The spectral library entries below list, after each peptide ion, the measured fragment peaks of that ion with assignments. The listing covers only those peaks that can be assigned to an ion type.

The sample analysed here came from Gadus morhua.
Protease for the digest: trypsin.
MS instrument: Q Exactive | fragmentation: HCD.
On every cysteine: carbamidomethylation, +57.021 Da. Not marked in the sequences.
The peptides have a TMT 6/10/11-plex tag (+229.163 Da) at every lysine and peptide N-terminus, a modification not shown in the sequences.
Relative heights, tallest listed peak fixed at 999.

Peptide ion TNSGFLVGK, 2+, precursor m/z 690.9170
120.081(176) imm. F
230.170(999) cleaved tag
303.223(111) a1
331.218(201) b1
376.276(304) y1
433.297(508) y2
445.261(116) b2
504.298(74) a3
532.293(118) b3
532.366(308) y3
589.314(189) b4
645.450(197) y4
681.913(72) parent-H2O++
682.408(137) parent-NH3++
708.388(168) a5
736.383(355) b5
792.518(66) y5
821.474(75) a6
849.467(418) b6
849.537(120) y6
936.572(91) y7
948.536(312) b7
1005.557(77) b8
1050.615(144) y8
Est. probability: 99%

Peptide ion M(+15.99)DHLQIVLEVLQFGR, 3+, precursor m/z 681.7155
110.072(161) imm. H
120.081(99) imm. F
175.119(126) y1
230.170(174) cleaved tag
242.150(159) int LQ
243.134(109) int LE
315.149(461) b3++
342.202(126) int VLE
371.691(296) b4++
379.209(97) y3
428.234(206) b2-CH4SO
435.721(999) b5++
492.233(128) b2
492.263(253) b6++
507.268(130) y4
565.293(372) b3-CH4SO
620.352(227) y5
629.292(489) b3
678.378(156) b4-CH4SO
719.421(328) y6
742.376(287) b4
806.437(95) b5-CH4SO
848.463(433) y7
870.434(90) b5
961.547(593) y8
1060.616(445) y9
1173.699(193) y10
Est. probability: 99%

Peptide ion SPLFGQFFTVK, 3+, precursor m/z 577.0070
120.081(999) imm. F
186.087(81) int GQ
230.170(226) cleaved tag
317.201(140) b1
376.275(495) y1
475.343(321) y2
499.343(96) a3
527.338(570) b3
646.411(67) a4
674.406(263) b4
705.448(44) y4-H2O
723.459(203) y4
731.427(165) b5
831.491(98) a6
859.486(332) b6
870.526(52) y5
1006.553(46) b7
Est. probability: 99%

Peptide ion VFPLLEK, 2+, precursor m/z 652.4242
120.081(155) imm. F
183.149(63) int PL-CO
211.144(56) int PL
230.170(999) cleaved tag
301.244(339) a1
329.238(640) b1
376.276(391) y1
448.312(102) a2
476.307(351) b2
505.318(199) y2
618.403(186) y3
686.444(97) b4
731.487(88) y4
799.529(74) b5
828.540(542) y5
928.570(55) b6
975.608(294) y6
Est. probability: 99%